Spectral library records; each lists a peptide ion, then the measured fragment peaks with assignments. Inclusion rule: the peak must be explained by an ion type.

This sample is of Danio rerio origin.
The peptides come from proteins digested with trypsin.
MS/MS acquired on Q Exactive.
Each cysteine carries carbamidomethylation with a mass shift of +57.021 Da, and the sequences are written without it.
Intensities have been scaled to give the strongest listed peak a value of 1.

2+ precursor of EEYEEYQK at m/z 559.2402
  84.05 (0.42) Imm-E-18
  84.08 (0.34) Imm-K-17
  101.07 (0.11) Imm-Q
  102.06 (0.28) a1
  129.10 (0.55) y1-18
  130.09 (0.27) y1-17
  136.08 (1.00) Imm-Y
  147.11 (0.60) y1
  231.10 (0.18) a2
  241.08 (0.16) b2-18
  258.14 (0.18) y2-17
  259.09 (0.15) b2
  275.17 (0.11) y2
  422.16 (0.12) b3
  438.24 (0.16) y3
  567.28 (0.17) y4
  678.31 (0.13) y5-18
  696.32 (0.18) y5
  859.38 (0.11) y6
Confidence: high, 99%

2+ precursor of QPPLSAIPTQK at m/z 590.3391
  84.04 (0.21) Imm-Q-17
  84.08 (0.26) Imm-K-17
  86.10 (0.71) Imm-L/I
  101.07 (0.14) a1
  129.10 (0.53) y1-18
  130.09 (0.18) y1-17
  147.11 (0.33) y1
  183.15 (0.50) int PL-28
  201.12 (0.17) int LS
  208.11 (0.65) b2-18
  209.09 (0.38) b2-17
  211.14 (0.14) int PL
  258.14 (0.13) y2-17
  275.17 (0.11) y2
  298.18 (0.12) int PLS
  306.14 (0.17) b3-17
  327.17 (0.12) int PTQ
  369.21 (0.17) int PLSA
  455.26 (0.20) y4-18
  473.27 (1.00) y4
  576.31 (0.11) b6-18
  586.36 (0.11) y5
  657.39 (0.11) y6
  689.40 (0.18) b7-18
  744.42 (0.37) y7
  954.56 (0.31) y9
Confidence: high, 99%

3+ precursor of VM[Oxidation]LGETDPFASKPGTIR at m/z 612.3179
  175.12 (0.17) y1
  183.11 (0.10) b2-64
  187.07 (0.15) int GE
  216.13 (0.08) int SK
  217.14 (0.24) int PF-28
  245.13 (0.15) int PF
  247.11 (0.45) b2
  300.16 (0.08) int LGE
  316.17 (0.11) int PFA
  537.31 (0.83) y10^2+
  543.33 (1.00) y5
  645.35 (0.11) y12^2+
  671.42 (0.15) y6
  738.38 (0.30) y14^2+
  758.45 (0.49) y7
  794.92 (0.18) y15^2+
  829.49 (0.46) y8
  976.56 (0.19) y9
  1073.61 (0.73) y10
  1188.64 (0.09) y11
Confidence: high, 99%